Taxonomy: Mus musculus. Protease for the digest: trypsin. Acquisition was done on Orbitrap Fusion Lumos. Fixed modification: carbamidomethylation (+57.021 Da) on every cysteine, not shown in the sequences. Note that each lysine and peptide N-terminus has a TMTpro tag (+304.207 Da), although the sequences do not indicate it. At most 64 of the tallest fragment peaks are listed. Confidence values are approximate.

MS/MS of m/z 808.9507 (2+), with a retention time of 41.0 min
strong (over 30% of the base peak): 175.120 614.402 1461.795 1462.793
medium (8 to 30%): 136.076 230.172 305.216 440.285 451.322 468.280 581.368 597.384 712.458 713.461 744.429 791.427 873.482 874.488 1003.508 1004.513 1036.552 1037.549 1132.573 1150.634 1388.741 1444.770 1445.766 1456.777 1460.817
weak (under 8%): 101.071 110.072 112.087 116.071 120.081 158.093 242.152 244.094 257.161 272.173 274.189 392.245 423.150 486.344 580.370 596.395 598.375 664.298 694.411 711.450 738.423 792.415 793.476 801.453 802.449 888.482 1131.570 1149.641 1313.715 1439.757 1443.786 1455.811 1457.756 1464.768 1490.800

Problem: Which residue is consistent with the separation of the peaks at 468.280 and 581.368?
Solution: The gap amounts to 113.088; the matching residue is leucine or isoleucine (L/I) at residue mass 113.084.

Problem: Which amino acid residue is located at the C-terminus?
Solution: R = arginine.

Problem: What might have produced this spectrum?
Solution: YLYGSDQLVVR [fairly high]

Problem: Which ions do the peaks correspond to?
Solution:
m/z 614.402: y5
m/z 175.120: y1
m/z 468.280: b1
m/z 581.368: b2
m/z 305.216: tag ion
m/z 440.285: a1
m/z 136.076: imm(Y)
m/z 1004.513: b6 13C
m/z 744.429: b3
m/z 1036.552: y9
m/z 1003.508: b6
m/z 874.488: y8 13C
m/z 873.482: y8
m/z 257.161: y2-NH3
m/z 274.189: y2
m/z 158.093: y1-NH3
m/z 1131.570: b7
m/z 802.449: b4 13C
m/z 1149.641: y10
m/z 801.453: b4
m/z 101.071: imm(Q)
m/z 486.344: y4
m/z 423.150: internal-YGSD
m/z 112.087: imm(R-NH3)
m/z 888.482: b5

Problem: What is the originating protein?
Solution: Synaptotagmin III (syt III, Q9JM86), residues 35 to 45.

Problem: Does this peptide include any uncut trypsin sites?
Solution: No, none.

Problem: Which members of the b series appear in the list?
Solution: b1, b2, b3, b4, b5, b6 and b7.

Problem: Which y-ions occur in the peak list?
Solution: y1, y2, y4, y5, y8, y9 and y10.